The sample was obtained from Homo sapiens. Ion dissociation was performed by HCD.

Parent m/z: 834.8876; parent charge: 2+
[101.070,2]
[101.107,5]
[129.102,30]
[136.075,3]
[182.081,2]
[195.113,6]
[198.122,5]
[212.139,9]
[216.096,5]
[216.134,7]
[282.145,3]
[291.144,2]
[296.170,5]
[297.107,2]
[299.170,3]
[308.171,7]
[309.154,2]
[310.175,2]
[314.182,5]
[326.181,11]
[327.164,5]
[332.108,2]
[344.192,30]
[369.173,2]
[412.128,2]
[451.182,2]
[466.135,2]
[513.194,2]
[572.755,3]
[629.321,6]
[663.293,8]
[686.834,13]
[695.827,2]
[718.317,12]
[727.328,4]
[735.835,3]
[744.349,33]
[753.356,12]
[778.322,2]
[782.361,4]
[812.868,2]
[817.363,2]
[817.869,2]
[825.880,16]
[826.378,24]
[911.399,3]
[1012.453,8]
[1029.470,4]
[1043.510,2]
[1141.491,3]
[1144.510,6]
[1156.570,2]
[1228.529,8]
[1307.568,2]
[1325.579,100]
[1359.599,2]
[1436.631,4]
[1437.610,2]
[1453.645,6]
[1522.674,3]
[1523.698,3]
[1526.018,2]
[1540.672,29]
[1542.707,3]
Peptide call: KSQPSETERLTDDY
Chance of being right: 99%
PTMs: none | Molecular formula: C69H109N19O29 | Precursor error: -1.9 ppm | Species: Homo sapiens | Precursor neutral mass: 1667.761 Da | Order not fixed by the main ion series: L10-T11
Peak labels:
y1: 182.081
y2: 297.107
y3: 412.128
y6: 782.361
y7: 911.399
y8: 1012.453
y9: 1141.491
y10: 1228.529
y11: 1325.579
y11^2+: 663.293
y12: 1453.645
y12^2+: 727.328
y13: 1540.672
b2: 216.134
b3: 344.192
b9: 1043.510
b11^2+: 629.321
b12^2+: 686.834
b13^2+: 744.349
y11-18: 1307.568
y12-17: 1436.631
y12-18^2+: 718.317
y13-18: 1522.674
b2-18: 198.122
b3-18: 326.181
b3-17: 327.164
b13-17^2+: 735.835
a1: 101.107
parent-18^2+: 825.880
parent-17^2+: 826.378
int SQ: 216.096
int TDD: 332.108
imm. Q: 101.070
imm. Y: 136.075